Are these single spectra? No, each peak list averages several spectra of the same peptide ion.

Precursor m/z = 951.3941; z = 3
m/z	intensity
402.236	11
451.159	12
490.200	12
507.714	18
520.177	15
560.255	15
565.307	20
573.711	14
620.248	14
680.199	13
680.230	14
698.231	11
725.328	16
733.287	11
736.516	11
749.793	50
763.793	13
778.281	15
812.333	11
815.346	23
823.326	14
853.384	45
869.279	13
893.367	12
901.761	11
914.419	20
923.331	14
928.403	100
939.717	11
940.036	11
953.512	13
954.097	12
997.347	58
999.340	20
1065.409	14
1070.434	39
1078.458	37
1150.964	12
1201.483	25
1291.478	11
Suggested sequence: MSMTSC[+57.0215]GNQPLFQDGQGC[+57.0215]GAC[+57.0215]YQVR
Reliability: fairly high, 90%
Alternative assignments: none close
Mods: carbamidomethylation on C6, carbamidomethylation on C18 and carbamidomethylation on C21
Formula: C114H178N36O40S5
Intensity explained: 55%
Order not shown by the fragments: M1-T4, S5-C6, G7-N8, P10-L11, Q13-Q16, G17-C18, G19-A20, Q23-R25
Assigned peaks:
402.236	11	y3
451.159	12	b4
490.200	12	n/a
507.714	18	n/a
520.177	15	b5-H2O
560.255	15	n/a
565.307	20	y4
573.711	14	n/a
620.248	14	n/a
680.199	13	n/a
680.230	14	b6-H2O
698.231	11	b6
725.328	16	y5
733.287	11	n/a
736.516	11	n/a
749.793	50	y13^2+
763.793	13	n/a
778.281	15	n/a
812.333	11	n/a
815.346	23	n/a
823.326	14	y14^2+
853.384	45	y7
869.279	13	b8
893.367	12	n/a
901.761	11	n/a
914.419	20	n/a
923.331	14	n/a
928.403	100	y16^2+
939.717	11	n/a
940.036	11	n/a
953.512	13	n/a
954.097	12	n/a
997.347	58	b9
999.340	20	n/a
1065.409	14	n/a
1070.434	39	y9
1078.458	37	n/a
1150.964	12	n/a
1201.483	25	y21^2+
1291.478	11	n/a

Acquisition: The sample derives from Zea mays. Tandem mass spectra were obtained by CID.